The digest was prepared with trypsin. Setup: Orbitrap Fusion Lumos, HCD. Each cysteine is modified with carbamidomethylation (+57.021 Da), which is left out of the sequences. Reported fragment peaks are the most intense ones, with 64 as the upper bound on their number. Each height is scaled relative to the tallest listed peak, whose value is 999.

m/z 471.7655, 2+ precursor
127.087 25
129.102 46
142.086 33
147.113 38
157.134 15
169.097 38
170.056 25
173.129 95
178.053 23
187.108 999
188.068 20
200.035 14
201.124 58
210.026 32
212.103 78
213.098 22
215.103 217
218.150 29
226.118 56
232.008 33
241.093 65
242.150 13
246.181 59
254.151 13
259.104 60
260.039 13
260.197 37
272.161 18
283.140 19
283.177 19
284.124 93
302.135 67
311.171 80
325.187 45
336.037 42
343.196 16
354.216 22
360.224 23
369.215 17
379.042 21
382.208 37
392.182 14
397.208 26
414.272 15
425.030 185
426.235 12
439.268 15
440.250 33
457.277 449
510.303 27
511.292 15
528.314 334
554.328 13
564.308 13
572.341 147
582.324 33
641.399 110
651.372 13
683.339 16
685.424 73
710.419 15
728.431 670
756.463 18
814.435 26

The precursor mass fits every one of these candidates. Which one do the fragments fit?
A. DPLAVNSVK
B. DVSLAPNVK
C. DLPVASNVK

B, peptide DVSLAPNVK. Totals of matched b and y ions: 3 for A, 9 for B and 3 for C.

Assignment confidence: confident, 99%
Peak identities: 147.113 is y1 +K, 246.181 is y2 +V, 360.224 is y3 +N, 457.277 is y4 +P, 528.314 is y5 +A, 641.399 is y6 +L, 728.431 is y7 +S, 215.103 is b2 +DV, 302.135 is b3 +S, 129.102 is y1-H2O, 343.196 is y3-NH3, 439.268 is y4-H2O, 440.250 is y4-NH3, 511.292 is y5-NH3, 710.419 is y7-H2O, 284.124 is b3-H2O, 397.208 is b4-H2O, 187.108 is a2, 169.097 is internal AP, 173.129 is internal SL-CO, 201.124 is internal SL, 212.103 is internal PN, 254.151 is internal SLA-H2O, 272.161 is internal SLA, 283.140 is internal APN, 311.171 is internal PNV, 369.215 is internal SLAP, 382.208 is internal APNV